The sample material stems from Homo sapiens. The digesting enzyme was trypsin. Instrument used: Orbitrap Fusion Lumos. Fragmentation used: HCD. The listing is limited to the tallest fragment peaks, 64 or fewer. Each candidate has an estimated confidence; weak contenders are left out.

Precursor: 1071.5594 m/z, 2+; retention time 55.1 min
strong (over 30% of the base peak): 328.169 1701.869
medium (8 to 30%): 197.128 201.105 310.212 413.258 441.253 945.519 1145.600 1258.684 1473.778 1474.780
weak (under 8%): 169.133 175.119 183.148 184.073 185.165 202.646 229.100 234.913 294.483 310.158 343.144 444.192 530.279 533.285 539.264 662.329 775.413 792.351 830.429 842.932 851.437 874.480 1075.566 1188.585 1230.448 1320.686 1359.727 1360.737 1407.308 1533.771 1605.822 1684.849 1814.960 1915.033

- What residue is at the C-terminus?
  That is arginine (R).

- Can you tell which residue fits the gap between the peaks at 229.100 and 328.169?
  Measured gap 99.069 versus residue mass 99.068: a match to valine (V).

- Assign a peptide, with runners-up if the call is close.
  MPVIPMNTIAEAVIEMINR
Confidence: near certain

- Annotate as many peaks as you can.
  169.133 internal PV-CO, 175.119 y_1, 197.128 internal PV, 201.105 a_2, 229.100 b_2, 310.158 b_3-H2O, 310.212 internal PVI, 328.169 b_3, 343.144 internal PMN, 413.258 a_4, 441.253 b_4, 444.192 internal PMNT, 533.285 y_4, 662.329 y_5, 775.413 y_6, 851.437 y_15^2, 874.480 y_7, 945.519 y_8, 1145.600 y_10, 1258.684 y_11, 1359.727 y_12, 1360.737 y_12 isotope, 1473.778 y_13, 1474.780 y_13 isotope, 1684.849 y_15-NH3, 1701.869 y_15, 1814.960 y_16

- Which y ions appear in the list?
  y1, y4, y5, y6, y7, y8, y10, y11, y12, y13, y15 and y16.

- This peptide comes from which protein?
  UDP-N-acetylglucosamine--peptide N-acetylglucosaminyltransferase 110 kDa subunit (OGT, O15294), residues 774 to 792.

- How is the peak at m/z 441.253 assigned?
  That's b_4 at m/z 441.253, in other words the first 4 residues (MPVI), charge 1+.